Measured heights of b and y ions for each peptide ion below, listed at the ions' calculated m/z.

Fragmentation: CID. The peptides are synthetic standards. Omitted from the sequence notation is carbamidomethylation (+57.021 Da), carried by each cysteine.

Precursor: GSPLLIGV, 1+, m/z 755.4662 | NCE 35
355.198	4	b4
401.276	4	y4
468.282	44	b5
514.360	2	y5
581.366	100	b6
611.413	18	y6
638.387	57	b7

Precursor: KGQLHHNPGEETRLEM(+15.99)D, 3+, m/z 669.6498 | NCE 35
281.080	15	y2
351.196	18	b6^2
390.681	5	y6^2
408.217	100	b7^2
410.123	7	y3
427.266	7	b4
456.744	15	b8^2
485.254	31	b9^2
519.724	4	y8^2
523.207	5	y4
548.235	5	y9^2
549.776	31	b10^2
564.325	64	b5
596.761	98	y10^2
614.297	25	b11^2
653.783	11	y11^2
679.308	9	y5
701.384	40	b6
722.312	47	y12^2
742.871	22	b13^2
780.356	35	y6
790.842	33	y13^2
799.413	45	b14^2
815.427	98	b7
847.384	11	y14^2
863.935	85	b15^2
909.398	40	y7
911.413	9	y15^2
912.480	11	b8
937.452	15	b16^2
939.924	93	y16^2
1038.441	20	y8
1095.462	16	y9
1192.515	89	y10
1306.558	9	y11

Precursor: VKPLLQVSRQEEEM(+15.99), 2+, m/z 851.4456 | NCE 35
295.096	3	y2
424.138	3	y3
438.307	2	b4
511.329	2	b9^2
512.224	1	y8^2
551.392	11	b5
553.181	3	y4
575.359	2	b10^2
632.796	1	y10^2
639.880	10	b11^2
679.450	6	b6
681.240	8	y5
704.401	21	b12^2
737.864	98	y12^2
768.923	100	b13^2
778.519	12	b7
801.911	8	y13^2
837.341	8	y6
865.551	4	b8
924.373	26	y7
1021.652	12	b9
1023.441	16	y8
1149.710	10	b10
1151.500	20	y9
1264.584	11	y10
1278.753	17	b11
1377.668	1	y11
1407.795	15	b12
1474.721	38	y12
1536.838	4	b13

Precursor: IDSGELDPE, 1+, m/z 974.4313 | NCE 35
502.214	13	b5
615.298	12	b6
730.325	100	b7
746.320	3	y7
827.378	9	b8

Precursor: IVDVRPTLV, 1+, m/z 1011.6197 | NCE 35
429.271	2	y4
583.356	5	b5
585.372	5	y5
684.440	100	y6
799.467	2	y7
894.541	4	b8

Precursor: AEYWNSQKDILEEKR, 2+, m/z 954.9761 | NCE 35
303.214	11	y2
364.150	4	b3
432.257	12	y3
550.230	5	b4
561.299	13	y4
623.344	3	y10^2
664.273	3	b5
674.383	23	y5
680.365	11	y11^2
751.305	4	b6
773.405	30	y12^2
787.467	59	y6
854.936	100	y13^2
867.920	1	b14^2
879.363	4	b7
902.494	45	y7
919.458	6	y14^2
1007.458	2	b8
1030.589	31	y8
1122.485	34	b9
1158.648	16	y9
1235.569	10	b10
1245.680	38	y10
1348.653	6	b11
1359.723	29	y11
1477.696	7	b12
1545.802	4	y12
1606.738	10	b13
1734.833	14	b14

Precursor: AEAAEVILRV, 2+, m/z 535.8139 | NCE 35
201.087	3	b2
272.124	2	b3
274.187	5	y2
343.161	2	b4
387.271	5	y3
472.204	3	b5
477.274	100	b9^2
500.355	6	y4
571.272	4	b6
599.424	5	y5
684.356	3	b7
728.466	4	y6
797.440	4	b8
799.504	2	y7
870.541	4	y8
953.541	3	b9

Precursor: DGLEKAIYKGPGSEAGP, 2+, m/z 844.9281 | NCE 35
286.140	5	b3
415.182	8	b4
481.733	7	y10^2
538.293	5	b10^2
543.277	8	b5
586.819	1	b11^2
614.314	35	b6
615.330	13	b12^2
637.841	14	y13^2
658.846	2	b13^2
671.299	43	y8
702.362	11	y14^2
723.367	12	b14^2
727.398	41	b7
758.904	19	y15^2
787.396	100	b16^2
799.394	30	y9
890.462	26	b8
962.458	56	y10
1018.557	16	b9
1075.578	38	b10
1146.579	36	y12
1229.652	2	b12
1274.674	6	y13
1316.684	2	b13
1403.717	1	y14
1445.727	2	b14

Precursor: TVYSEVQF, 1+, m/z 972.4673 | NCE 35
294.145	4	y2
364.187	6	b3
393.213	8	y3
451.219	5	b4
522.256	3	y4
580.261	31	b5
609.288	12	y5
679.330	100	b6
772.351	42	y6
807.388	79	b7

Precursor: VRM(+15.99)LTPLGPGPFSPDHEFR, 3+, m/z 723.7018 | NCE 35
226.119	3	y3^2
256.177	1	b2
258.652	1	b4^2
294.648	4	y4^2
309.176	1	b5^2
322.187	18	y2
357.702	2	b6^2
400.688	9	y6^2
414.244	1	b7^2
442.755	5	b8^2
444.204	15	y7^2
451.230	9	y3
491.281	6	b9^2
516.296	4	b4
517.738	3	y8^2
519.792	7	b10^2
566.265	32	y9^2
568.318	5	b11^2
588.289	19	y4
594.775	11	y10^2
617.344	32	b5
641.852	9	b12^2
643.302	100	y11^2
671.812	54	y12^2
685.368	17	b13^2
703.316	44	y5
714.397	20	b6
728.354	1	y13^2
733.895	2	b14^2
776.881	34	y14^2
791.408	2	b15^2
800.369	54	y6
827.481	35	b7
859.938	5	b16^2
884.502	60	b8
887.401	25	y7
924.459	31	b17^2
957.464	5	y17^2
981.555	2	b9
997.993	2	b18^2
1034.469	7	y8
1035.515	4	y18^2
1038.576	25	b10
1131.522	30	y9
1188.543	9	y10
1282.698	3	b12
1285.596	5	y11
1342.617	3	y12
1369.730	1	b13

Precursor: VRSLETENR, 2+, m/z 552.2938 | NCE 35
175.119	10	y1
228.650	2	b4^2
256.177	3	b2
289.162	93	y2
343.209	3	b3
418.204	2	y3
456.293	10	b4
502.760	5	y8^2
519.252	43	y4
585.336	49	b5
648.295	5	y5
686.383	13	b6
761.379	5	y6
815.426	100	b7
848.411	20	y7
929.469	20	b8

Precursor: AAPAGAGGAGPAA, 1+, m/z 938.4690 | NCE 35
443.225	2	y6
500.246	6	y7
553.273	5	b8
571.283	2	y8
624.310	22	b9
628.305	8	y9
681.331	20	b10
778.384	5	b11
796.395	100	y11
849.421	27	b12